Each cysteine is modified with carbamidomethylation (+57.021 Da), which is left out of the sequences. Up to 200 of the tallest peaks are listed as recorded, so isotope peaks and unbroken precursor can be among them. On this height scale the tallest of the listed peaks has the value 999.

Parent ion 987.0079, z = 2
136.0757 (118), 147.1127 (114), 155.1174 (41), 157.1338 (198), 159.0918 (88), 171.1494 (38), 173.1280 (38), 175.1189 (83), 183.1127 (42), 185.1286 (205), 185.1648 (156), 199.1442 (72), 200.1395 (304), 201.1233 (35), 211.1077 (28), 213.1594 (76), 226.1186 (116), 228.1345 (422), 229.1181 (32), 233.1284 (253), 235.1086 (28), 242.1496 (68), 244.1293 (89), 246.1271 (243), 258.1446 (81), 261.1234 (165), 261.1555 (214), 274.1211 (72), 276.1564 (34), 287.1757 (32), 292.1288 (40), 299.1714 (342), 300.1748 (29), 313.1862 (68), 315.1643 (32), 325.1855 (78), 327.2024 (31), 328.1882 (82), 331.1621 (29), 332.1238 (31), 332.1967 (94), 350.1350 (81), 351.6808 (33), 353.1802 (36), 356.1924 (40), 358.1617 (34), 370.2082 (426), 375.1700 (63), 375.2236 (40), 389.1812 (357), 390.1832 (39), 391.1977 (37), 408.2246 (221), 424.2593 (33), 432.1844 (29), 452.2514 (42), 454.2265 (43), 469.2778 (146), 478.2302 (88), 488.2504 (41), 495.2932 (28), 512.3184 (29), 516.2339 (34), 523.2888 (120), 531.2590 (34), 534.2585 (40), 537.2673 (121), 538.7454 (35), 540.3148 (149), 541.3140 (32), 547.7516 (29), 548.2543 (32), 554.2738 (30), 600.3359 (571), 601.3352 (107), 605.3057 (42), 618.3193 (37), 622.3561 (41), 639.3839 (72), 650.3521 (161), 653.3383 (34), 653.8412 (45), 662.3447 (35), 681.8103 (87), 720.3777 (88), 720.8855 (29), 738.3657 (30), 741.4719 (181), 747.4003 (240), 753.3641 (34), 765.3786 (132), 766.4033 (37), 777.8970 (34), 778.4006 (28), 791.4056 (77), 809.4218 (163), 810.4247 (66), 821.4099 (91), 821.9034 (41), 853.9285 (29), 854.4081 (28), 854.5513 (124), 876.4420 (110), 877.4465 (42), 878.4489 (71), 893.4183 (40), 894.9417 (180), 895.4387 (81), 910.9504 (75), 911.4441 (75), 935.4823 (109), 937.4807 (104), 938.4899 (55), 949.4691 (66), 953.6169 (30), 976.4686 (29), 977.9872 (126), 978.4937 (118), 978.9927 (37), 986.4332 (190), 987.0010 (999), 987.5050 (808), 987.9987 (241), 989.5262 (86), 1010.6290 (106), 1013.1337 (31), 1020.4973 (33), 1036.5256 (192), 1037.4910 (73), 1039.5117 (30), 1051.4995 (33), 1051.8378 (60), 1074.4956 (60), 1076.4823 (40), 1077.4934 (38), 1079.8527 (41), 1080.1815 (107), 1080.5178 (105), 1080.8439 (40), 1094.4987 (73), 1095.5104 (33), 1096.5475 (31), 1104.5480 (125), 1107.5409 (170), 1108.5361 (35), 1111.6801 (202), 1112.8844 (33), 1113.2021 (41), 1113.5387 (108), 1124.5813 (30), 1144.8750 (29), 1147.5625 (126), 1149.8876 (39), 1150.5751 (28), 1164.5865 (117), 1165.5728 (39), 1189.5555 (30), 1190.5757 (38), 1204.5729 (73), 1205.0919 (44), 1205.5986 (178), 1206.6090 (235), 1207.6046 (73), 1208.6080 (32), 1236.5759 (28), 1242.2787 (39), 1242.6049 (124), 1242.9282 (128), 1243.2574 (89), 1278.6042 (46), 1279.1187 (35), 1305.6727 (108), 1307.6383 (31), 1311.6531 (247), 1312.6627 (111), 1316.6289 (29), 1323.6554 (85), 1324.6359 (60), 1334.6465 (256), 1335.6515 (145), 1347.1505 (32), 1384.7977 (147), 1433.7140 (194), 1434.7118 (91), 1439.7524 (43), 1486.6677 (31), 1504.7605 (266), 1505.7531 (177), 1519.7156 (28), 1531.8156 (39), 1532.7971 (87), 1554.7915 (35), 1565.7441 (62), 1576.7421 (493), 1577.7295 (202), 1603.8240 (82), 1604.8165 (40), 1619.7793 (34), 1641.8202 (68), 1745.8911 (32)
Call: NIAAVAVETDIEFPQVEK [0.90]
PTMs: none
Matched intensity: 30%
Backbone bonds with an ion: 15 of 17
From protein: 60S acidic ribosomal protein P0 (NEMVEDRAFT_v1g237425, A7SQ36)
Residues: 247-264
Peaks accounted for: y1 (147.11), y2 (276.16), y3 (375.22), y5 (600.34), y6 (747.40), y7 (876.44), y8 (989.53), y9 (1104.55), y10 (1205.60), y11 (1334.65), y12 (1433.71), y13 (1504.76), y14 (1603.82), y16 (1745.89), b2 (228.13), b3 (299.17), b4 (370.21), b5 (469.28), b6 (540.31), b7 (639.38), y2-H2O (258.14), y11-H2O (1316.63), b2-NH3 (211.11), b4-NH3 (353.18), b5-NH3 (452.25), b6-NH3 (523.29), b7-NH3 (622.36), a2 (200.14), a6 (512.32), AAV internal (242.15), AAVA internal (313.19), PQV internal (325.19), DIE internal (358.16), PQVE internal (454.23), b3 M+1 (300.17), b6 M+1 (541.31), y5 M+1 (601.34), y7 M+1 (877.45), y10 M+1 (1206.61), y10 M+2 (1207.60), y10 M+3 (1208.61), y11 M+1 (1335.65), y12 M+1 (1434.71), y13 M+1 (1505.75), y14 M+1 (1604.82)

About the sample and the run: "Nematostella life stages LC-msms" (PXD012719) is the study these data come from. The sample material stems from Nematostella vectensis. Proteolysis was carried out with trypsin. MS/MS on Q Exactive, fragmentation by HCD.